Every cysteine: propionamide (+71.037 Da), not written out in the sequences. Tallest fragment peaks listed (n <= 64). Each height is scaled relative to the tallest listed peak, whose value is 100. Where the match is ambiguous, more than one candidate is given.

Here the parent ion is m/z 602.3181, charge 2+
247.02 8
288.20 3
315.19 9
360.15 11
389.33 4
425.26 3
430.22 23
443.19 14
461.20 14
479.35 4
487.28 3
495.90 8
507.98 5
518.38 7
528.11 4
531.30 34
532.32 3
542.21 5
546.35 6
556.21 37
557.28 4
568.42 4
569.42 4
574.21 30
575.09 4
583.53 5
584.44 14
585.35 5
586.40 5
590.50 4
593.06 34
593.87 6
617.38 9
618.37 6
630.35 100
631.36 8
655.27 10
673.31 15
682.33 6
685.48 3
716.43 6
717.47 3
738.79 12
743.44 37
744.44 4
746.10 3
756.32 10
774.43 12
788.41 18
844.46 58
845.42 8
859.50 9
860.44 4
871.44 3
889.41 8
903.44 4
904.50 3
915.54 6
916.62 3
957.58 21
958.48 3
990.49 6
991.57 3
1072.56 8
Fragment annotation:
m/z 247.02: b2+
m/z 315.19: y3+
m/z 360.15: b3+
m/z 430.22: y4+
m/z 443.19: b4-H2O+
m/z 461.20: b4+
m/z 479.35: y9++
m/z 531.30: y5+
m/z 532.32: y5+ isotope
m/z 556.21: b5-H2O+
m/z 557.28: b5-H2O+ isotope
m/z 574.21: b5+
m/z 575.09: b5+ isotope
m/z 593.06: prec-H2O++
m/z 630.35: y6+
m/z 631.36: y6+ isotope
m/z 655.27: b6-H2O+
m/z 673.31: b6+
m/z 743.44: y7+
m/z 744.44: y7+ isotope
m/z 756.32: b7-H2O+
m/z 774.43: b7+
m/z 844.46: y8+
m/z 845.42: y8+ isotope
m/z 871.44: b8-H2O+
m/z 889.41: b8+
m/z 957.58: y9+
m/z 1072.56: y10+
Match: MDITIVTDPAK [very strong, 99%]
PTMs: none | Share of listed intensity explained: 73% | Cleavages seen: 8 of 10 | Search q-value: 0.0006 | Precursor neutral mass: 1202.622 Da

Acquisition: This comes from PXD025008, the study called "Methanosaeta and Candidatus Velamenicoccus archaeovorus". Recorded for this sample: run type: fraction series; organism: Methanosaeta and Candidatus Velamenicoccus archaeovorus (enrichment culture); material: cells; medium: methanogenic medium with limonene as carbon source; fraction: gel slice 02. Proteolytic enzyme: trypsin. Spectra were acquired by CID fragmentation; the instrument was LTQ Orbitrap Velos. Expect fragment mass errors of up to 0.5 m/z.